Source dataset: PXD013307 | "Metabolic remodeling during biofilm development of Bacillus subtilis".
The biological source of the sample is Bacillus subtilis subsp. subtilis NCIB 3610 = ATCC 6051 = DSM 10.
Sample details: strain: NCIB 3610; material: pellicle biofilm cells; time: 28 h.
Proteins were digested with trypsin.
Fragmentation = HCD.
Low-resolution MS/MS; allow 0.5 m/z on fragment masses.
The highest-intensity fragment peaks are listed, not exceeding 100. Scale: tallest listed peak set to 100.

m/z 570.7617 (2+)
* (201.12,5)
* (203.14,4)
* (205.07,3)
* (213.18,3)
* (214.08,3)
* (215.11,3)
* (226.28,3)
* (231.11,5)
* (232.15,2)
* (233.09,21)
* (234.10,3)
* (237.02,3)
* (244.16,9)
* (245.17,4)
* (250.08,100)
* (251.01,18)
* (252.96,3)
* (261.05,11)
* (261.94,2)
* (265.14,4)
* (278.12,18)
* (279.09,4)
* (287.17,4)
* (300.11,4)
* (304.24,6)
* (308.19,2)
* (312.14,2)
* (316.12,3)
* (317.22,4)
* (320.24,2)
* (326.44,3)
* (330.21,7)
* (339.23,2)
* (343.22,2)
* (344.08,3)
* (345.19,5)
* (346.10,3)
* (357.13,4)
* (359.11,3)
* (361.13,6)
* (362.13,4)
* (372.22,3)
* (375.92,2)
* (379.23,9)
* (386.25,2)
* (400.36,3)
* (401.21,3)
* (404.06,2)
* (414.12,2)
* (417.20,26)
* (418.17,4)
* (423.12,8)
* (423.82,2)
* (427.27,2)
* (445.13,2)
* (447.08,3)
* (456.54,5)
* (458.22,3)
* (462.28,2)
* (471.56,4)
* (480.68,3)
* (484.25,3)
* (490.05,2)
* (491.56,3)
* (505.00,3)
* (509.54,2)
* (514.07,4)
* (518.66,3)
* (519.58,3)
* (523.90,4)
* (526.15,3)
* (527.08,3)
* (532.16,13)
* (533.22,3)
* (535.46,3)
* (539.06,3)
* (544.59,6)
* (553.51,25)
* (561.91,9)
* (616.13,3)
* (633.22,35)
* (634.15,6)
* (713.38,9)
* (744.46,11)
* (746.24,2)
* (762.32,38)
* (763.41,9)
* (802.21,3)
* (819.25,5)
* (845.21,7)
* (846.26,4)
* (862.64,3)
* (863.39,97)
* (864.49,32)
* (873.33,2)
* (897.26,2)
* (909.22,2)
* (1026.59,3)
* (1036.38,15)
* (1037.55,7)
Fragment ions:
y3 +IER: 417.20
y4 +D: 532.16
y5 +T: 633.22
y6 +E: 762.32
y7 +T: 863.39
b2 +NY: 278.12
b3 +T: 379.23
b2-NH3: 261.05
b3-H2O: 361.13
a2: 250.08
parent-H2O^2: 561.91
y3 isotope: 418.17
y4 isotope: 533.22
y5 isotope: 634.15
y6 isotope: 763.41
y7 isotope: 864.49
Call: NYTETDIER, probability 0.99
PTMs: none
Calculated mass: 1139.5095 Da
Intensity explained: 53%
Cleavages seen: 5 of 8
From protein: Uncharacterized N-acetyltransferase YkwB (ykwB, Q796K9)
Position in protein: 22-30
Neutral mass: 1139.509 Da